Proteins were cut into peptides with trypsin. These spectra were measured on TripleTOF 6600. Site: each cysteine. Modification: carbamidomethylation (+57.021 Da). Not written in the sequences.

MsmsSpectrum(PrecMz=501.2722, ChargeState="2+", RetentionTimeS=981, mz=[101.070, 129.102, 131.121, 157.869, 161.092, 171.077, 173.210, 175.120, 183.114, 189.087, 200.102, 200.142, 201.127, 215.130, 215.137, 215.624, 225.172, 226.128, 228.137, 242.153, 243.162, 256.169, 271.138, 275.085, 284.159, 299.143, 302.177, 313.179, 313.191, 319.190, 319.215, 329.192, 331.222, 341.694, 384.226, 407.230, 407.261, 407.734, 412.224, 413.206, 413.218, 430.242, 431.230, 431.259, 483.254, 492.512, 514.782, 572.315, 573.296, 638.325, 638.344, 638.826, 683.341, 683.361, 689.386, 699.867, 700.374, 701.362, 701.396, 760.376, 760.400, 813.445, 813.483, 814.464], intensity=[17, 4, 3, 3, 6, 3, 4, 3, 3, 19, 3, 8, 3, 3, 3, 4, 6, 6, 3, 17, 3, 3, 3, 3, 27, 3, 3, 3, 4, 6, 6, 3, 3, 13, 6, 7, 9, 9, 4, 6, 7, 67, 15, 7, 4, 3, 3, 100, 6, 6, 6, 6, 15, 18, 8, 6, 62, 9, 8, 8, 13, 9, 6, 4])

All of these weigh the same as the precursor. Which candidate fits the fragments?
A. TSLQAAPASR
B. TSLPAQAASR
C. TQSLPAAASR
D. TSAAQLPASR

A

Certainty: near certain, 99%
Matched peaks:
mz,ion
572.315,b6
430.242,b4
700.374,y7
284.159,b3-H2O
189.087,b2
101.070,Q immonium
242.153,internal LQ
683.341,y7-NH3
341.694,y7-H2O(2+)
813.445,y8
407.230,y8(2+)
413.218,y4-NH3
161.092,a2
384.226,internal LQAA
413.206,b4-NH3
313.191,internal LQA
412.224,b4-H2O
483.254,b5-H2O
171.077,b2-H2O
175.120,y1
183.114,internal SL-H2O
200.102,internal QA
201.127,internal SL
271.138,internal QAA
302.177,b3